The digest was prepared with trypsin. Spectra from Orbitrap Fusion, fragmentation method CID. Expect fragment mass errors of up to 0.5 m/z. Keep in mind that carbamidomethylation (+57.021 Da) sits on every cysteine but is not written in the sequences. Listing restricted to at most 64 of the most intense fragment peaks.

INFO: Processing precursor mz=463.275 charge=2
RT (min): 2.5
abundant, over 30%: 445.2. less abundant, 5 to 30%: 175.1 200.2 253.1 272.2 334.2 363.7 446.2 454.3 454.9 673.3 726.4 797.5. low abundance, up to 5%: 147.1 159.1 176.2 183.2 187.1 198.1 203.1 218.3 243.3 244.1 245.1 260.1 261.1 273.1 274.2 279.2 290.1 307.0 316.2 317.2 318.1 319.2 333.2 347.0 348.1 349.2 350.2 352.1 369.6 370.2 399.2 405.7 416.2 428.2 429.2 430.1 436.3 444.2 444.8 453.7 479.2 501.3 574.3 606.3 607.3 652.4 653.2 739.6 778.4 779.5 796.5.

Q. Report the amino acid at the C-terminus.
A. Lysine (K)

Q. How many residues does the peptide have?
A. Peptide length = 9 residues.

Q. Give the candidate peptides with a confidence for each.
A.
1. KAPQAPVSK (confidence 0.99)

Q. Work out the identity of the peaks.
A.
147.1 y1
333.2 y3
726.4 y7
363.7 y7^2+
797.5 y8
200.2 b2
454.3 prec-18^2+

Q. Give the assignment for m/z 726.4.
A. Assignment for m/z 726.4: y7, i.e. the last 7 residues (PQAPVSK), charge 1+.

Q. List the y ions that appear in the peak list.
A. y1, y3, y7 and y8.

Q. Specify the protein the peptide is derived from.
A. Eukaryotic translation initiation factor 3 subunit D (AB1Y20_009702, A0AB34K1L3), residues 132 to 140.

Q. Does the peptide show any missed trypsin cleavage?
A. 1, on the C-terminal side of K1.